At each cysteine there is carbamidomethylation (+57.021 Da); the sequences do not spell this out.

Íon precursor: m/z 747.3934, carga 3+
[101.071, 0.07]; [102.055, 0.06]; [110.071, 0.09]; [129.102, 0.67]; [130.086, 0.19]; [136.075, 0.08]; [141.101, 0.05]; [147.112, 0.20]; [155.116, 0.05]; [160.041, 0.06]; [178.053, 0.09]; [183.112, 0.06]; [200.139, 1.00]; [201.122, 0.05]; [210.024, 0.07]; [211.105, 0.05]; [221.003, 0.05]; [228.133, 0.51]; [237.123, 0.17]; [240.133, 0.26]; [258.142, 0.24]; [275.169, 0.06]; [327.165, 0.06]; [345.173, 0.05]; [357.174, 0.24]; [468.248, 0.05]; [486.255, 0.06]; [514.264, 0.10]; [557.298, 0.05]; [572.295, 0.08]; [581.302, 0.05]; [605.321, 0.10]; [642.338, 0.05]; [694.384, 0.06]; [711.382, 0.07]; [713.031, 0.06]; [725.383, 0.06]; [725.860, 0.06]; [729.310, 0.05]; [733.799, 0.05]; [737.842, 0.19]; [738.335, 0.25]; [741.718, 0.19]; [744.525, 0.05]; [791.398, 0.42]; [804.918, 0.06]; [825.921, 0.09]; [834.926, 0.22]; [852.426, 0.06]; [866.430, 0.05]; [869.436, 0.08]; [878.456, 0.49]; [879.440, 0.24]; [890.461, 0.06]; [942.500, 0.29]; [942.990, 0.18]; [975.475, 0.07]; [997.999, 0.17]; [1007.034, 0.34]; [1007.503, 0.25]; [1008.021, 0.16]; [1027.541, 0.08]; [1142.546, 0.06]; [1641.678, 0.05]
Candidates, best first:
- NIEKSPTVTKDHVWGATTQK 0.99
Chemical formula: C98H158N28O32; Theoretical neutral mass: 2239.1597 Da; Mass error: -0.6 ppm; Bond coverage: 11 of 19; Observed mass: 2239.158 Da; Residues the ladder does not order: N1-I2, P6-K10, G15-T18
Peak assignments: y1 at 147.112, y2 at 275.169, y6 at 605.321, y7 at 791.398, y8 at 890.461, y9 at 1027.541, y9^2+ at 514.264, y10 at 1142.546, y15^2+ at 834.926, y16^2+ at 878.456, y17^2+ at 942.500, y18^2+ at 1007.034, b2 at 228.133, b3 at 357.174, b5 at 572.295, b13^2+ at 725.383, y1-H2O at 129.102, y1-NH3 at 130.086, y2-NH3 at 258.142, y15-H2O^2+ at 825.921, y16-H2O^2+ at 869.436, y18-H2O^2+ at 997.999, b2-NH3 at 211.105, b4-NH3 at 468.248, b8-NH3 at 852.426, a2 at 200.139, precursor-NH3^3+ at 741.718, int(TV-H2O) at 183.112, int(TV) at 201.122, int(EKS-H2O) at 327.165, int(EKS) at 345.173, int(PTVTKD) at 642.338, Imm-Q at 101.071, Imm-E at 102.055, Imm-H at 110.071

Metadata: Biological source: Homo sapiens. Sample conditions: material: ejaculated spermatozoa. Proteins were proteolysed with trypsin. Tandem mass spectra were obtained by HCD.